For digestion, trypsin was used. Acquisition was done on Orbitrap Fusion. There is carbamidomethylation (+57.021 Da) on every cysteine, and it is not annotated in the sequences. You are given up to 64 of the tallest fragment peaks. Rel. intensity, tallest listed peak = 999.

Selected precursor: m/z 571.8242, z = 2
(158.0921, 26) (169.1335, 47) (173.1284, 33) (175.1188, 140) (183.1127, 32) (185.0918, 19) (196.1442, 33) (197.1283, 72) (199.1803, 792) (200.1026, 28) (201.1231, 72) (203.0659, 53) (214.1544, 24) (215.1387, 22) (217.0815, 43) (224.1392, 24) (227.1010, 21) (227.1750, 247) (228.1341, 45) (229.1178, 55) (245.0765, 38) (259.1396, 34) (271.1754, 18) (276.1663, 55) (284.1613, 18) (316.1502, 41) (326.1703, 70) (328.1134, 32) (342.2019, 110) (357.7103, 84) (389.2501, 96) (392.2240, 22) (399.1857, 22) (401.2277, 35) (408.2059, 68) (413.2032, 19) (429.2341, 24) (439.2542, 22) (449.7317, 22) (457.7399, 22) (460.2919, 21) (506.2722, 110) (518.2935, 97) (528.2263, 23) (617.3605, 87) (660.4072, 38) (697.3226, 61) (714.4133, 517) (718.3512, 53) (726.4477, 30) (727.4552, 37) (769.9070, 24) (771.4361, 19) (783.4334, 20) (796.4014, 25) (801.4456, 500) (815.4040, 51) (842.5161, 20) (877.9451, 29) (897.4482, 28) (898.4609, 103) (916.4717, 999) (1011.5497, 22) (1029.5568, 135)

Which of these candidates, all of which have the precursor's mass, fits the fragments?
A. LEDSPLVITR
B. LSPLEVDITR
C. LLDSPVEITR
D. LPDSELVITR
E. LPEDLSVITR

The answer is C.

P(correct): 0.99
Peak annotations: 158.09 is y1-NH3 | 169.13 is int PV-CO | 175.12 is y1 | 185.09 is int SP | 197.13 is int PV | 199.18 is a2 | 201.12 is int LD-CO | 203.07 is int DS | 215.14 is int IT | 227.18 is b2 | 229.12 is int LD | 259.14 is y2-NH3 | 276.17 is y2 | 284.16 is int SPV | 316.15 is int LDS | 326.17 is int PVE | 342.20 is b3 | 357.71 is y6(2+) | 389.25 is y3 | 392.22 is y7-H2O(2+) | 399.19 is int DSPV | 401.23 is y7(2+) | 413.20 is int LDSP | 429.23 is b4 | 439.25 is int PVEI | 449.73 is y8-H2O(2+) | 506.27 is y9-H2O(2+) | 518.29 is y4 | 617.36 is y5 | 714.41 is y6 | 783.43 is y7-H2O | 801.45 is y7 | 898.46 is y8-H2O | 916.47 is y8 | 1011.55 is y9-H2O | 1029.56 is y9